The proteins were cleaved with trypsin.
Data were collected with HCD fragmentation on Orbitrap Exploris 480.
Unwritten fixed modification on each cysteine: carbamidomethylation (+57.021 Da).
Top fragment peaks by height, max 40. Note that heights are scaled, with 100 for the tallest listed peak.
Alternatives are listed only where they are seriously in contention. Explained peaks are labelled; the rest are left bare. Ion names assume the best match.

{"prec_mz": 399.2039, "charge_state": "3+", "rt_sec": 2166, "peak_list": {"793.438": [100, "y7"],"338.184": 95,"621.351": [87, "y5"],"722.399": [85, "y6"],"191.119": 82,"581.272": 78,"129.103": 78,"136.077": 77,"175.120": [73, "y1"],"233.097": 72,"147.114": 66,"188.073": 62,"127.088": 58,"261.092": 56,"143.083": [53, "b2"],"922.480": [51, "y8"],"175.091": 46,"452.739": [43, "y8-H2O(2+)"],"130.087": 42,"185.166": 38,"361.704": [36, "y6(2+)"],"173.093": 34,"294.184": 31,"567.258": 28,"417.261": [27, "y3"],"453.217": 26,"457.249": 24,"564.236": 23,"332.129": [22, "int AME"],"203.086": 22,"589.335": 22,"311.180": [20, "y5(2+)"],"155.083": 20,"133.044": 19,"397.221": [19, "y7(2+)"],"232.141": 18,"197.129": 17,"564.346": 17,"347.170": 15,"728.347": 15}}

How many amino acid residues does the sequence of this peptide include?
11 residues in total.

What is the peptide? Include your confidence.
AAMEATGFNKR [firm]

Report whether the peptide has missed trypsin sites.
Total missed: 1 (after K10).

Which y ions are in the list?
y1, y3, y5, y6, y7 and y8.